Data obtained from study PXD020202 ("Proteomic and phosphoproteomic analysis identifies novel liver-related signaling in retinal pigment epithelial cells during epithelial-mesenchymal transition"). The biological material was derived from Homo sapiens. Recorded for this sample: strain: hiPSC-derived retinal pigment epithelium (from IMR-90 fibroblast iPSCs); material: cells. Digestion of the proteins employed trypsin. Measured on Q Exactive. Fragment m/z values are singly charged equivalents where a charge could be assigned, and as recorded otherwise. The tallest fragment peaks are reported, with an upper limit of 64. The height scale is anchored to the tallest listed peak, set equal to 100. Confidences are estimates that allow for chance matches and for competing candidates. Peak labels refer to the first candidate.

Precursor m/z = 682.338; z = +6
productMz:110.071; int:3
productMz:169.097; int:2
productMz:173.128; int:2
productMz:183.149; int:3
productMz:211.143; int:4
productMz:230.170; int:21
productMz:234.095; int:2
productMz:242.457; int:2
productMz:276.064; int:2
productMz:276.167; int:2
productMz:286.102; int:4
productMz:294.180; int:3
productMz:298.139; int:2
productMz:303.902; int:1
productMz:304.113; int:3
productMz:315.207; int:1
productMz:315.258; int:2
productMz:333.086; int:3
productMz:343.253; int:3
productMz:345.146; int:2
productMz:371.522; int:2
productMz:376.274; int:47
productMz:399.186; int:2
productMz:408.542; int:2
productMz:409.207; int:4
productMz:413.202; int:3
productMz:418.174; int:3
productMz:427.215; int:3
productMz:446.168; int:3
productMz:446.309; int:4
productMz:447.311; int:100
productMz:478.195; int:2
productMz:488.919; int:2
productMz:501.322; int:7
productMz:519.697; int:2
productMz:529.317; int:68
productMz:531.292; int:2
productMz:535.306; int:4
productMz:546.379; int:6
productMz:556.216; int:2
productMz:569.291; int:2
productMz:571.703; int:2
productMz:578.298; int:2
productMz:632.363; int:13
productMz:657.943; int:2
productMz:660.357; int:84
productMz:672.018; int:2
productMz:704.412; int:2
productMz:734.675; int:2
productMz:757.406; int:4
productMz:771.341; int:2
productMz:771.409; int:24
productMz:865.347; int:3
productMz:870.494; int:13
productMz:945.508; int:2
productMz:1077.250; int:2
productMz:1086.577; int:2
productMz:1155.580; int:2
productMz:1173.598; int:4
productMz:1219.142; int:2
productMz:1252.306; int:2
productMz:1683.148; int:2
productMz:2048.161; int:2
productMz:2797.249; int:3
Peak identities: 110.071: H immonium, 183.149: internal PL-CO, 211.143: internal PL, 230.170: cleaved tag, 276.064: internal C[Carbamidomethyl]D, 286.102: internal TDS-H2O, 304.113: internal TDS, 315.258: a1, 333.086: internal C[Carbamidomethyl]DG, 343.253: b1, 376.274: y1, 427.215: internal PLTD, 446.168: internal LC[Carbamidomethyl]DG, 447.311: y2, 501.322: a3, 529.317: b3, 546.379: y3, 632.363: a4, 660.357: b4, 757.406: b5, 870.494: b6, 1155.580: b9-H2O, 1173.598: b9
Hits:
1) [TMT6plex]-IGEMPLTDSILC[Carbamidomethyl]DGLTDAFHNC[Carbamidomethyl]HMGITAENVAK[TMT6plex] 0.90
PTMs: a TMT 6/10/11-plex tag on the N-terminus, carbamidomethylation on C12, carbamidomethylation on C22 and a TMT 6/10/11-plex tag on K33 | Calculated mass: 4087.9881 Da | Bonds covered: 9 of 32 | Protein match: Acetyl-CoA acetyltransferase, cytosolic (ACAT2, Q9BWD1) | Position in protein: 137-169 | Taxon: Homo sapiens | Order taken from the database: G2-E3, T7-S9, I10-N30